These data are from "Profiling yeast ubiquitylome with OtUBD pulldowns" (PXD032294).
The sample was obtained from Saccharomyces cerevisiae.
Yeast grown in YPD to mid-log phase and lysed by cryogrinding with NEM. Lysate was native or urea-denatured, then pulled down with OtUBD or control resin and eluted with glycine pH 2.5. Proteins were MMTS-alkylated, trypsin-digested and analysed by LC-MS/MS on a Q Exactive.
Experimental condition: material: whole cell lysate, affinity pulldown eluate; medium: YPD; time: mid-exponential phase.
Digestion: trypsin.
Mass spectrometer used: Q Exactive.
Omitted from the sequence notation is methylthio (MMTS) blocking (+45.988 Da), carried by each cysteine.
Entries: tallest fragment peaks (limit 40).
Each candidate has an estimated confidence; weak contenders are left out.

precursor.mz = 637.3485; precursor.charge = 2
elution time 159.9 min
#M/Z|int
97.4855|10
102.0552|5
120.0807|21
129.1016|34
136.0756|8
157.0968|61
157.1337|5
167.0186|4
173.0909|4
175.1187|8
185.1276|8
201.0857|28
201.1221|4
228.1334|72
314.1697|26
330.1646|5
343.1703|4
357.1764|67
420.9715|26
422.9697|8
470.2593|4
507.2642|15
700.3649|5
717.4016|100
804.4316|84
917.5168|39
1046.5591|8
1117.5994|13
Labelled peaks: 102.06 -> E immonium, 120.08 -> F immonium, 129.10 -> a1, 157.10 -> b1, 173.09 -> int. AE-CO, 175.12 -> y1, 201.09 -> int. AE, 201.12 -> int. LS, 228.13 -> b2, 314.17 -> int. AEL, 330.16 -> int. ELS, 343.17 -> y3-NH3, 357.18 -> b3, 470.26 -> b4, 507.26 -> y4, 717.40 -> y6, 804.43 -> y7, 917.52 -> y8, 1046.56 -> y9, 1117.60 -> y10
Candidates:
1. [+43.0058]-LAELSPIFANR | probable
Modifications: carbamylation on the N-terminus; Theoretical neutral mass: 1272.6826 Da; Precursor error: -0.1 ppm; Share of listed intensity explained: 89%; Bonds covered: 7 of 10; Protein: Protein LDB19 (LDB19, Q12502); Residues: 595-605; Measured neutral mass: 1272.682 Da